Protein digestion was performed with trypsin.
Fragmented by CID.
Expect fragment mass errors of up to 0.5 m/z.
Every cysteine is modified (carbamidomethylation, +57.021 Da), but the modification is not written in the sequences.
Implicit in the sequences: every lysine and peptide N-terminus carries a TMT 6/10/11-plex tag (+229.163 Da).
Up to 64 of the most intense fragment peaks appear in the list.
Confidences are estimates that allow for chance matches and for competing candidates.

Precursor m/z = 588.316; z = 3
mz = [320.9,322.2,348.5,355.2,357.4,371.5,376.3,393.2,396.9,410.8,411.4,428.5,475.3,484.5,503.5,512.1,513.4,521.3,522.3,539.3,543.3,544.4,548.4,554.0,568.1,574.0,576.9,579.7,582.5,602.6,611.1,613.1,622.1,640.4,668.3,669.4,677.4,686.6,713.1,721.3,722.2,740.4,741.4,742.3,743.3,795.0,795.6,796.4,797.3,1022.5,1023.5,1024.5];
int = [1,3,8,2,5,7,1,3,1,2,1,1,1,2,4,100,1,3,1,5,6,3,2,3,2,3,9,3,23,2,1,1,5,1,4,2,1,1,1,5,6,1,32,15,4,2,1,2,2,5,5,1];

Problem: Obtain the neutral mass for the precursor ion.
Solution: In daltons, 1761.926, from (m/z − 1.00728) × 3.

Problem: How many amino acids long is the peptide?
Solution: Residue count: 13.

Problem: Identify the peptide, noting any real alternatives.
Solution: VVDPTPEQFQAFR
Probability: 99%

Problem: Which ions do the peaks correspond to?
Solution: y2 322.2, y3 393.2, y4 521.3, y6 796.4, y8 1022.5, y8++ 512.1, b3 543.3, b5 741.4, b11++ 721.3, b8-H2O++ 539.3, prec-H2O+++ 582.5, y4 13C 522.3, b3 13C 544.4, b5 13C 742.3, y6 13C 797.3

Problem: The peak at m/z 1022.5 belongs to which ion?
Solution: m/z 1022.5 = y8; the last 8 residues (PEQFQAFR), charge 1+.

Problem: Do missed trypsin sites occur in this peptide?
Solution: Zero.